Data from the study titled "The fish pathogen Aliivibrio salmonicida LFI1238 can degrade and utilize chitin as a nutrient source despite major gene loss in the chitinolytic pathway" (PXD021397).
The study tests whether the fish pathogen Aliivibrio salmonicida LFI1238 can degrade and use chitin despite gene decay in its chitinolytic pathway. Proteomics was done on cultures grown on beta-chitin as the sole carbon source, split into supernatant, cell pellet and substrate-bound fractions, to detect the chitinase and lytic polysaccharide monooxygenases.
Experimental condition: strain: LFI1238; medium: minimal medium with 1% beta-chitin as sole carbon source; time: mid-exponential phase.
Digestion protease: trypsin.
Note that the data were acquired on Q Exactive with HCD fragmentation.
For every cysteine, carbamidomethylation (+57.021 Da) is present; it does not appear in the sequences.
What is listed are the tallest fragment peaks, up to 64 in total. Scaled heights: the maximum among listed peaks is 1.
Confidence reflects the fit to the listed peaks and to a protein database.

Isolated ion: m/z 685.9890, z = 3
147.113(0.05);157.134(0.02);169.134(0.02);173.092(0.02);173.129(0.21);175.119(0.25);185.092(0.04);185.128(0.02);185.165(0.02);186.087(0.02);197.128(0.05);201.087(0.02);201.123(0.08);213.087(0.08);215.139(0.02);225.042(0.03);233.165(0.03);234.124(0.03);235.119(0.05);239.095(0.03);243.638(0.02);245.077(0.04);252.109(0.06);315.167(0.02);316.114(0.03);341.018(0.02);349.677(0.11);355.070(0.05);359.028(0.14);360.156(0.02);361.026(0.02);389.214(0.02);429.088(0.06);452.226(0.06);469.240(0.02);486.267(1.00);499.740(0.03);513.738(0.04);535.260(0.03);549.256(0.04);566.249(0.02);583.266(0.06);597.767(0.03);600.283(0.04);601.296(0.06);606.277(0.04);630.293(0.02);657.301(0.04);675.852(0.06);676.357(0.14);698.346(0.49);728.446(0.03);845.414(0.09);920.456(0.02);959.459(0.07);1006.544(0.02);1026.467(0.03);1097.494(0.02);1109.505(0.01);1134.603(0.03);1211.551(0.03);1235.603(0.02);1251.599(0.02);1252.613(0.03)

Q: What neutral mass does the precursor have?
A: First m/z − 1.00728, then × 3: 2054.945 Da.

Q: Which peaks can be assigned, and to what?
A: [(486.267, "y4+"), (698.346, "y6+"), (175.119, "y1+"), (173.129, "a2+"), (349.677, "y6++"), (845.414, "y7+"), (213.087, "internal PD"), (201.123, "b2+"), (959.459, "y8+"), (601.296, "y5+"), (583.266, "b5+"), (252.109, "internal NH"), (452.226, "b4+"), (197.128, "internal PV"), (549.256, "b10++"), (513.738, "b9++"), (245.077, "internal DE"), (185.092, "internal PD-CO"), (606.277, "b11++"), (1211.551, "b11+"), (316.114, "internal DEA"), (1026.467, "b9+"), (597.767, "b11-NH3++"), (243.638, "y4++"), (201.087, "internal EA"), (173.092, "internal EA-CO"), (469.240, "y4-NH3+"), (360.156, "internal FPD"), (315.167, "b3+"), (169.134, "internal PV-CO"), (389.214, "y3+"), (186.087, "internal AN")]

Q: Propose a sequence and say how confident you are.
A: TVNHMKDEAANFPDPVDR, near certain

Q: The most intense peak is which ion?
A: m/z 486.267 is y4+: the last 4 residues (PVDR), charge 1+.